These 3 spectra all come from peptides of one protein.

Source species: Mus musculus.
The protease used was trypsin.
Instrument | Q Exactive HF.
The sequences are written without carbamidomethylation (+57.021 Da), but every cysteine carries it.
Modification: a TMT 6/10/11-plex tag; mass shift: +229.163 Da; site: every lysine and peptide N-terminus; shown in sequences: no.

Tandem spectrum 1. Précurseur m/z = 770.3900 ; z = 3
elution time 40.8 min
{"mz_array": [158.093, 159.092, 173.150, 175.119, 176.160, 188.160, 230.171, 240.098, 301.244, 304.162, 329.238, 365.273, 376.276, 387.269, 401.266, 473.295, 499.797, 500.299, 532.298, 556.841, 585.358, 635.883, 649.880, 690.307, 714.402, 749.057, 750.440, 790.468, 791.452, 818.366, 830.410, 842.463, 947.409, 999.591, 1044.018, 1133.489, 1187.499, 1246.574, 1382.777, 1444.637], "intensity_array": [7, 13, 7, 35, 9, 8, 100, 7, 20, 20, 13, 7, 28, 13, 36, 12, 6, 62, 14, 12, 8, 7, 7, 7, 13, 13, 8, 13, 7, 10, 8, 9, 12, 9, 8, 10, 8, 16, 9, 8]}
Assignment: VKDM(+15.99)DLWEQQEEER
Confidence: 0.99
Other candidates: n/a
Peak labels:
175.119 → y1
304.162 → y2
690.307 → y5
818.366 → y6
947.409 → y7
1133.489 → y8
1246.574 → y9
329.238 → b1
401.266 → b3²⁺
532.298 → b5²⁺
158.093 → y1-NH3
1444.637 → y11-CH4SO
999.591 → b5-CH4SO
301.244 → a1
749.057 → precursor-CH4SO³⁺
159.092 → immonium W
230.171 → cleaved tag

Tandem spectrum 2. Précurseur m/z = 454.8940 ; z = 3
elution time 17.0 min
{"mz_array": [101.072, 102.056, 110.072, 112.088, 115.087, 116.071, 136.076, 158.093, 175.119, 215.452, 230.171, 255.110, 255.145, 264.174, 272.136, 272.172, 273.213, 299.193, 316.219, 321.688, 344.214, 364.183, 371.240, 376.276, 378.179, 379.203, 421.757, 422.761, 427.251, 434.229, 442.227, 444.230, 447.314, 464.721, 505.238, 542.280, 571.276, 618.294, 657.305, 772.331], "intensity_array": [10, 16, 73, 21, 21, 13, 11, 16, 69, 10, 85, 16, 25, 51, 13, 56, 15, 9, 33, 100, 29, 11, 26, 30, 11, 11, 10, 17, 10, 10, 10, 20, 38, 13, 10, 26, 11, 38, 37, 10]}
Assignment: NM(+15.99)DDDRVPR
Confidence: 0.99
Other candidates: n/a
Peak labels:
175.119 → y1
272.172 → y2
371.240 → y3
264.174 → y4²⁺
321.688 → y5²⁺
379.203 → y6²⁺
344.214 → b1
158.093 → y1-NH3
255.145 → y2-NH3
427.251 → b2-CH4SO
542.280 → b3-CH4SO
657.305 → b4-CH4SO
772.331 → b5-CH4SO
316.219 → a1
272.136 → internal DR
112.088 → immonium R-NH3
230.171 → cleaved tag

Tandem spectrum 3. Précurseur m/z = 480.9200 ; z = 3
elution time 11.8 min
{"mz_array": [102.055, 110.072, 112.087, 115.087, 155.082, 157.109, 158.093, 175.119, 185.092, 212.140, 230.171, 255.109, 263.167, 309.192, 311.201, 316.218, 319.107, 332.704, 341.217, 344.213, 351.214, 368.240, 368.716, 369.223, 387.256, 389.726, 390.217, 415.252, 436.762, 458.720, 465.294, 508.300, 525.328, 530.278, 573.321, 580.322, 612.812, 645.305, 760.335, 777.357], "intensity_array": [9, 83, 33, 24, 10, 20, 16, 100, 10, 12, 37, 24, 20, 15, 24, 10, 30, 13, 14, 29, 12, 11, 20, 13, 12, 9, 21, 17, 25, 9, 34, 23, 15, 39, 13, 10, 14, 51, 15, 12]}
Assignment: NADDDRPPRR
Confidence: 0.90
Other candidates: n/a
Peak labels:
175.119 → y1
525.328 → y4
263.167 → y4²⁺
341.217 → y5²⁺
344.213 → b1
415.252 → b2
530.278 → b3
645.305 → b4
760.335 → b5
458.720 → b6²⁺
157.109 → y1-H2O
158.093 → y1-NH3
508.300 → y4-NH3
332.704 → y5-NH3²⁺
389.726 → y6-H2O²⁺
390.217 → y6-NH3²⁺
316.218 → a1
387.256 → a2
351.214 → internal RPP
112.087 → immonium R-NH3
230.171 → cleaved tag

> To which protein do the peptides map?
Eukaryotic translation initiation factor 3 subunit A (Eif3a, P23116).

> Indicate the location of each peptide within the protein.
VKDMDLWEQQEEER (719-732), NADDDRPPRR (991-1000), NMDDDRVPR (1112-1120).

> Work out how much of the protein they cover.
A total of 33 of 1344 residues (2%).